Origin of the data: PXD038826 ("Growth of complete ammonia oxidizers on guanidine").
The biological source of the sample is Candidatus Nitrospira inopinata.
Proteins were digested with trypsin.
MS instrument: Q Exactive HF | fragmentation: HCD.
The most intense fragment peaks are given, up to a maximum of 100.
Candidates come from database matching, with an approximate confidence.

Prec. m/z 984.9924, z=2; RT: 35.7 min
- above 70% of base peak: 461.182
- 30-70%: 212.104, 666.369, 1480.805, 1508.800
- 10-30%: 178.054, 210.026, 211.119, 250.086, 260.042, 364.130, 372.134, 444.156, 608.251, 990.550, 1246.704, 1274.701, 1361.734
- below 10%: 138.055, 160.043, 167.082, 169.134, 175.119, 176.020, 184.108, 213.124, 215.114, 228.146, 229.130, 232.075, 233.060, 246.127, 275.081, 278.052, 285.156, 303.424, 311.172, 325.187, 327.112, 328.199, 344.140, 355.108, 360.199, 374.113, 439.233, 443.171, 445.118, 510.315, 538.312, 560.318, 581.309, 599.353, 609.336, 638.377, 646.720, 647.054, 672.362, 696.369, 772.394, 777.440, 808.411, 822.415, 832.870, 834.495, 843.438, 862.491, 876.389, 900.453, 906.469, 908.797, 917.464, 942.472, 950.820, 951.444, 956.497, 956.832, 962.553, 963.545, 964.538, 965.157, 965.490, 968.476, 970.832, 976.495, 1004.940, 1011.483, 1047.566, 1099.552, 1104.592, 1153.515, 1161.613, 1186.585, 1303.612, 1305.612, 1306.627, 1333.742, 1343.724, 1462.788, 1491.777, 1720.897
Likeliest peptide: ARPNVQPVQGGGISFPNC(+57.02)A
Chance of being right: 99%
Also possible: -
Share of listed intensity explained: 68%; Bond coverage: 13 of 18; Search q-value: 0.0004; Protein match: Threonine--tRNA ligase (thrS, A0A0S4KV23); Location: 635-653; Organism: Candidatus Nitrospira; Measured neutral mass: 1967.970 Da
Assigned peaks:
  250.086 y2
  364.130 y3
  461.182 y4
  608.251 y5
  1303.612 y13
  228.146 b2
  538.312 b5
  666.369 b6
  862.491 b8
  990.550 b9
  1047.566 b10
  1104.592 b11
  1161.613 b12
  581.309 b12^2
  1274.701 b13
  1361.734 b14
  1508.800 b15
  232.075 y2-H2O
  443.171 y4-H2O
  444.156 y4-NH3
  211.119 b2-NH3
  1343.724 b14-H2O
  672.362 b14-H2O^2
  1491.777 b15-NH3
  510.315 a5
  638.377 a6
  834.495 a8
  962.553 a9
  1246.704 a13
  1333.742 a14
  1480.805 a15
  184.108 internal PN-CO
  212.104 internal PN
  275.081 internal NC(+57.02)
  285.156 internal VQG
  311.172 internal PNV
  325.187 internal VQP
  372.134 internal PNC(+57.02)
  439.233 internal PNVQ